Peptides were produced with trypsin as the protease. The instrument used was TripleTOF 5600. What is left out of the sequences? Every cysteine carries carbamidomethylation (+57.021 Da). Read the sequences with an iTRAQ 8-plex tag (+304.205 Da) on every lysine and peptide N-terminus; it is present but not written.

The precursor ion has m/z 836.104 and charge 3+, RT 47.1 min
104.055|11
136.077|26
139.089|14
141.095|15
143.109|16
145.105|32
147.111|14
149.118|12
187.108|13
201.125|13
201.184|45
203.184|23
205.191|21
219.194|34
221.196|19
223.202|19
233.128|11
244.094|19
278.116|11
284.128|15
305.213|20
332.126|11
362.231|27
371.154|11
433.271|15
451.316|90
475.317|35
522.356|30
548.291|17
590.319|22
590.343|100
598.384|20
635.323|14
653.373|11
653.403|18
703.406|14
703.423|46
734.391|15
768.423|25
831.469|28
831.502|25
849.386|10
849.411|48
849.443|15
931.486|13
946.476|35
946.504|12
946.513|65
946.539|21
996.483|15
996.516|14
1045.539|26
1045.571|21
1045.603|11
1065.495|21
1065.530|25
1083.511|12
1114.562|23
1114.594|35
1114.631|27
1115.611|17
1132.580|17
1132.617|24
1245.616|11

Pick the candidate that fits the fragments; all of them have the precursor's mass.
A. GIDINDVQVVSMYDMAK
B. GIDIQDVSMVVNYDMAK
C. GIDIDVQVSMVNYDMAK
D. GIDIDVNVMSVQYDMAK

It's B: GIDIQDVSMVVNYDMAK. Matched b and y ions per candidate: 9 for A, 14 for B, 11 for C and 9 for D.

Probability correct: 99%
Fragment ions: 104.06 [Imm-M] | 136.08 [Imm-Y] | 187.11 [internal VS] | 244.09 [internal QD] | 305.21 [tag ion] | 362.23 [b1] | 451.32 [y1] | 475.32 [b2] | 522.36 [y2] | 590.34 [b3] | 653.40 [y3] | 703.42 [b4] | 768.42 [y4] | 831.50 [b5] | 931.49 [y5] | 946.51 [b6] | 1045.54 [y6] | 1045.57 [b7] | 1114.59 [b8-H2O] | 1132.62 [b8]